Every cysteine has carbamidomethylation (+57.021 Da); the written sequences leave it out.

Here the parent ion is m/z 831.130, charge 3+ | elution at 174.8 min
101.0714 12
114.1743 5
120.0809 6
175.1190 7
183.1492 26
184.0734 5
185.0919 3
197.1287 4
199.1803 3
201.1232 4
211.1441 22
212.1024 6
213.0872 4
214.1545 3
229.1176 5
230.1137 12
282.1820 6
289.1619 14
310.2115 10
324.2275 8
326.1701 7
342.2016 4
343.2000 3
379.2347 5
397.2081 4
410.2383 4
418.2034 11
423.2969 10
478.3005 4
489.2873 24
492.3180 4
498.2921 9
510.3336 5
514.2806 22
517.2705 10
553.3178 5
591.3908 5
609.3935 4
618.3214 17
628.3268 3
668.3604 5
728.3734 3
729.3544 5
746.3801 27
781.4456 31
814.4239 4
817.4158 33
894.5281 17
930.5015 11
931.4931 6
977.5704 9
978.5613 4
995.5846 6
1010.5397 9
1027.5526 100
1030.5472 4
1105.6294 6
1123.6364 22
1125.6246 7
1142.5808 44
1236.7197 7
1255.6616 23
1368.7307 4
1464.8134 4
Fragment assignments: imm. Q (101.0714), y1+ (175.1190), a2+ (183.1492), internal DP-CO (185.0919), internal TV (201.1232), b2+ (211.1441), internal TQ-H2O (212.1024), internal DP (213.0872), internal DI (229.1176), internal TQ (230.1137), internal PLA (282.1820), y2+ (289.1619), internal PLV (310.2115), b3+ (324.2275), internal IDP (326.1701), internal IID (342.2016), internal ITQ (343.2000), internal DPLA (397.2081), internal PLAQ (410.2383), y3+ (418.2034), b4+ (423.2969), b5-H2O+ (492.3180), b5+ (510.3336), y9++ (514.2806), y4+ (517.2705), b6-H2O+ (591.3908), b6+ (609.3935), y5+ (618.3214), y6-H2O+ (728.3734), y6-NH3+ (729.3544), y6+ (746.3801), b8+ (781.4456), y7+ (817.4158), b9+ (894.5281), y8+ (930.5015), b10-H2O+ (977.5704), b10+ (995.5846), y9+ (1027.5526), b11-H2O+ (1105.6294), b11+ (1123.6364), y10+ (1142.5808), b12+ (1236.7197), y11+ (1255.6616)
Leading candidate: LPLVSVGDITQIIDPLAQTVENR, probability 99%
Mods: none | Elemental formula: C110H187N29O36 | Cleavages seen: 20 of 22 | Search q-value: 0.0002 | Taxon: Chlorella vulgaris | Precursor neutral mass: 2490.368 Da | Stretches of unproven order: L1-P2, G7-D8

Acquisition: Organism: Chlorella vulgaris. Sample details: material: whole cells; treatment: spark discharge; extract: pellet; time: directly processed. The proteins underwent trypsin digestion. Tandem mass spectra were obtained on Q Exactive by means of HCD fragmentation.